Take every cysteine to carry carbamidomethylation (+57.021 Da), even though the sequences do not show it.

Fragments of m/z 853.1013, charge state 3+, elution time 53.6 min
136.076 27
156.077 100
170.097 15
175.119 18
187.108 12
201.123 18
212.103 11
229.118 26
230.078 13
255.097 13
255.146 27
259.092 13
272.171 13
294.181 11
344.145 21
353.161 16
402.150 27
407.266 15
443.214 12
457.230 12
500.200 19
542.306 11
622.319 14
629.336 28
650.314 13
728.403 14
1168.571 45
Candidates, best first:
* LDLDVPDSGPPVLAPNNDVSAAQPR - 0.90
Elemental formula: C110H177N31O39
Theoretical neutral mass: 2556.2820 Da
Share of listed intensity explained: 48%
Neutral mass: 2556.282 Da
Fragment ions:
136.076 27 unassigned
156.077 100 unassigned
170.097 15 unassigned
175.119 18 y(1)
187.108 12 unassigned
201.123 18 a(2)
212.103 11 unassigned
229.118 26 b(2)
230.078 13 unassigned
255.097 13 unassigned
255.146 27 y(2)-NH3
259.092 13 unassigned
272.171 13 y(2)
294.181 11 internal PPV
344.145 21 internal DLD
353.161 16 unassigned
402.150 27 unassigned
407.266 15 internal PPVL
443.214 12 internal DLDV
457.230 12 b(4)
500.200 19 unassigned
542.306 11 y(5)
622.319 14 unassigned
629.336 28 y(6)
650.314 13 unassigned
728.403 14 y(7)
1168.571 45 y(11)

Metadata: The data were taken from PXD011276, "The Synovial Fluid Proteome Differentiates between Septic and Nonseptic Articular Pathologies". The sample was sourced from Equus caballus. Conditions of this sample: material: synovial fluid; health: healthy; collection: post mortem, abattoir; extract: ProteoMiner low-abundance protein enrichment, on-bead tryptic digest. Proteins were cut into peptides with trypsin. MS/MS acquired on Q Exactive.